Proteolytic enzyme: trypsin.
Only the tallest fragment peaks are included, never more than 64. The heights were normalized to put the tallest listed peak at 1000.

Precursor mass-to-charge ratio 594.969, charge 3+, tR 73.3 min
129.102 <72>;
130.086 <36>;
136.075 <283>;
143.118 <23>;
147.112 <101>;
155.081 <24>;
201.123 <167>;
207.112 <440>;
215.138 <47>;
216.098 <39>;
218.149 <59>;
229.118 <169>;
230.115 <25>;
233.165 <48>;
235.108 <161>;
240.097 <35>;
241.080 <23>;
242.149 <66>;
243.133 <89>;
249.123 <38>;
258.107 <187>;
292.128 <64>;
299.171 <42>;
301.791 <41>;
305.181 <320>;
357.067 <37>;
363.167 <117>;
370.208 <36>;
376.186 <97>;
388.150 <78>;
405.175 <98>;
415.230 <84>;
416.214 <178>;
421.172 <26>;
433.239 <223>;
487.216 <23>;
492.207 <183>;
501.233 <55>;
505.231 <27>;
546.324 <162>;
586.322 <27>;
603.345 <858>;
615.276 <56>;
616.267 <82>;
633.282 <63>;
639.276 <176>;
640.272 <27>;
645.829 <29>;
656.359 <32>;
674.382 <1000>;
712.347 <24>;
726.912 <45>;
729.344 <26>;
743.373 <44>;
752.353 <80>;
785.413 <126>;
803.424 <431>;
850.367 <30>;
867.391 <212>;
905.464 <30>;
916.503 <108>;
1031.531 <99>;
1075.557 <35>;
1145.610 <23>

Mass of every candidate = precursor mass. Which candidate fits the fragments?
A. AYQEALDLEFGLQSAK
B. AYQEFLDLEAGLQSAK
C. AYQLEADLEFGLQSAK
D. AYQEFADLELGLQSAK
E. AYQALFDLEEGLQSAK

Chosen: B (AYQEFLDLEAGLQSAK). b and y ions with a match: 9 for A, 16 for B, 8 for C, 10 for D and 8 for E.

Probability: 99%
Peak annotations: 129.102 is y(1)-H2O, 130.086 is y(1)-NH3, 136.075 is immonium Y, 147.112 is y(1), 201.123 is y(2)-NH3, 207.112 is a(2), 215.138 is int(LE-CO), 216.098 is int(QS), 218.149 is y(2), 229.118 is int(LD), 230.115 is int(QE-CO), 235.108 is b(2), 240.097 is int(QE-H2O), 242.149 is int(LQ), 243.133 is int(LE), 258.107 is int(QE), 292.128 is int(YQ), 299.171 is int(GLQ), 305.181 is y(3), 363.167 is b(3), 370.208 is int(AGLQ), 376.186 is int(FLD), 405.175 is int(QEF), 415.230 is y(4)-H2O, 416.214 is y(4)-NH3, 421.172 is int(YQE), 433.239 is y(4), 492.207 is b(4), 505.231 is int(EFLD), 546.324 is y(5), 586.322 is y(6)-NH3, 603.345 is y(6), 639.276 is b(5), 674.382 is y(7), 752.353 is b(6), 785.413 is y(8)-H2O, 803.424 is y(8), 850.367 is b(7)-NH3, 867.391 is b(7), 916.503 is y(9), 1031.531 is y(10)